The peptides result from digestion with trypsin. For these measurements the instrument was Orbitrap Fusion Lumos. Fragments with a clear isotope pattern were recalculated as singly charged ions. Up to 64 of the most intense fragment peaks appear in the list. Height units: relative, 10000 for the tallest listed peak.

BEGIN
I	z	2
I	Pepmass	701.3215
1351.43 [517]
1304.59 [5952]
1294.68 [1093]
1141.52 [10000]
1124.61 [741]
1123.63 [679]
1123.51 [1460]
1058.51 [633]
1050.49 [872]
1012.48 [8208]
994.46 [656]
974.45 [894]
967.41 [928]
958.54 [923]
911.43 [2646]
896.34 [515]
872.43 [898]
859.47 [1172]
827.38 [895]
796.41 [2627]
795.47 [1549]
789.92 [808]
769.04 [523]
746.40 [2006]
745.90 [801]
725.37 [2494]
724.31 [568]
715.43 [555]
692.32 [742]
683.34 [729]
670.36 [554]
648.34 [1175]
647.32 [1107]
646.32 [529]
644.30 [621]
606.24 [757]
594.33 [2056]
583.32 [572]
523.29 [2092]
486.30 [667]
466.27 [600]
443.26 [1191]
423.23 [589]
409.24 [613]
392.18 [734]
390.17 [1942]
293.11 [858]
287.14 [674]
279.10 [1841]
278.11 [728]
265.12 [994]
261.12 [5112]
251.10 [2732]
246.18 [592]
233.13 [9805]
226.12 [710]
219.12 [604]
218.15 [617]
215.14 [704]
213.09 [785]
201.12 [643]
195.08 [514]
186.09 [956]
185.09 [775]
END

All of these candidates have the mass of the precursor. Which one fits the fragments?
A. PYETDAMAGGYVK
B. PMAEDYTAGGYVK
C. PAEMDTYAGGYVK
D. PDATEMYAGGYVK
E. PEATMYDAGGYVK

The peptide is PYETDAMAGGYVK (A). Matched b and y ions: 14 for A, 6 for B, 6 for C, 7 for D and 7 for E.

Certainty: firm
Fragment annotation: 186.09 internal-AGG | 233.13 a2 | 246.18 y2 | 261.12 b2 | 265.12 internal-YE-CO | 278.11 internal-GGY | 293.11 internal-YE | 390.17 b3 | 409.24 y3 | 466.27 y4 | 523.29 y5 | 594.33 y6 | 606.24 b5 | 692.32 parent-H2O++ | 725.37 y7 | 796.41 y8 | 911.43 y9 | 994.46 y10-H2O | 1012.48 y10 | 1123.51 y11-H2O | 1141.52 y11 | 1304.59 y12